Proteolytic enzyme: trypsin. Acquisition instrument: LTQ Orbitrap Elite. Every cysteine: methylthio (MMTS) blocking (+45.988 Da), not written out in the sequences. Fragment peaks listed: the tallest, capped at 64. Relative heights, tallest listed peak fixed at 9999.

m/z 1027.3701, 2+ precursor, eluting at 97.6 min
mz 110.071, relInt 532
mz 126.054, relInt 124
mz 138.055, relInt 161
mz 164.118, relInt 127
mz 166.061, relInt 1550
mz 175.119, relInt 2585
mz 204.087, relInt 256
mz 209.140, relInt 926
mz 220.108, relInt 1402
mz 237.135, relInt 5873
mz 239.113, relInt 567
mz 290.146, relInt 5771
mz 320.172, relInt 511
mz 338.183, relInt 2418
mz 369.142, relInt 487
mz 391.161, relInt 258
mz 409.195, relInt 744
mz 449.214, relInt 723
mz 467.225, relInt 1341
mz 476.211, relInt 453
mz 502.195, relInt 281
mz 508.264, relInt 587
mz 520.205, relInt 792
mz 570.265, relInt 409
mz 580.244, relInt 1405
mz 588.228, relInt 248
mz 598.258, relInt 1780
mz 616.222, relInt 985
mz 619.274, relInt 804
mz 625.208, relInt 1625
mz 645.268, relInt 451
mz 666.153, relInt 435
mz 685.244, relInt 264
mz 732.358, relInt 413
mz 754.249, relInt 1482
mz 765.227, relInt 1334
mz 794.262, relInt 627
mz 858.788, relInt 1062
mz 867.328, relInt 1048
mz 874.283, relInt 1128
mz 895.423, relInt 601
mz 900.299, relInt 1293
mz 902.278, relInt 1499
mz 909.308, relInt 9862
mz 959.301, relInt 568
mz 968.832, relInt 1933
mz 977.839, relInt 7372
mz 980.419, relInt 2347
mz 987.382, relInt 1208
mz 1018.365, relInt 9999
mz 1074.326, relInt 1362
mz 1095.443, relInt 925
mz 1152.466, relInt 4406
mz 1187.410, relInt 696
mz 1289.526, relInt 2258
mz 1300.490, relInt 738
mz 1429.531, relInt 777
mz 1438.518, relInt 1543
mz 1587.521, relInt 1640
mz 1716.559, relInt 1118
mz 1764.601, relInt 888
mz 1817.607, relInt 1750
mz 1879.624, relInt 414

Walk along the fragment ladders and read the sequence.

From precursor m/z 1027.3701 and charge 2+, the neutral mass comes to 2052.726 Da.

Series: y; read from: C-terminus; start: water plus a proton (19.018):
y1 175.119: +156.101 = R
y2 290.146: +115.027 = D
y(n) 476.211: +186.065 = a gap (could be W, or A + D, or E + G, in either order)
y(n) 625.208: +148.997 = C(+45.99)
y(n) 754.249: +129.041 = E
y(n) 867.328: +113.079 = L/I
y(n) 980.419: +113.091 = L/I
y(n) 1095.443: +115.024 = D
y(n) 1152.466: +57.023 = G
y(n) 1289.526: +137.060 = H
y(n) 1438.518: +148.992 = C(+45.99)
y(n) 1587.521: +149.003 = C(+45.99)
y(n) 1716.559: +129.038 = E
y(n) 1817.607: +101.048 = T
Remainder from the last y ion to MH+: 236.13 = a gap (could be H + V, in either order)

Starting from a proton (1.007), the b series reads from the N-terminus:
b2 237.135: +236.128 = a gap (could be H + V, in either order)
b3 338.183: +101.048 = T
b4 467.225: +129.042 = E
b5 616.222: +148.997 = C(+45.99)
b7 902.278: +286.056 = a gap (could be C(+45.99) + H, in either order)
b8 959.301: +57.023 = G
b9 1074.326: +115.025 = D
b10 1187.410: +113.084 = L/I
b11 1300.490: +113.080 = L/I
b12 1429.531: +129.041 = E
b(n) 1764.601: +335.070 = a gap (could be C(+45.99) + W, in either order)
b(n) 1879.624: +115.023 = D
Step from the last b ion to MH+ less water: 156.10 = R

Together the steps give [236.128]TECCHGDLLEC[186.065]DR, with each open stretch written as its mass. L = Leu or Ile.

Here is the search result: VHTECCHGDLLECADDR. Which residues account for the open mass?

The gap of 236.128 is VH, calculated 236.127.
The gap of 186.065 is AD, calculated 186.064.
Peptide mass: 2052.729 Da (calculated).

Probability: 99%
What each peak is: 110.071 = immonium H | 175.119 = y1+ | 209.140 = a2+ | 237.135 = b2+ | 239.113 = int(HT) | 290.146 = y2+ | 320.172 = b3-H2O+ | 338.183 = b3+ | 449.214 = b4-H2O+ | 467.225 = b4+ | 476.211 = y4+ | 588.228 = a5+ | 616.222 = b5+ | 625.208 = y5+ | 645.268 = y11++ | 754.249 = y6+ | 794.262 = y13++ | 858.788 = y14++ | 867.328 = y7+ | 874.283 = a7+ | 900.299 = y15-H2O++ | 902.278 = b7+ | 909.308 = y15++ | 959.301 = b8+ | 968.832 = y16-H2O++ | 977.839 = y16++ | 980.419 = y8+ | 1018.365 = prec-H2O++ | 1074.326 = b9+ | 1095.443 = y9+ | 1152.466 = y10+ | 1187.410 = b10+ | 1289.526 = y11+ | 1300.490 = b11+ | 1429.531 = b12+ | 1438.518 = y12+ | 1587.521 = y13+ | 1716.559 = y14+ | 1764.601 = b15+ | 1817.607 = y15+ | 1879.624 = b16+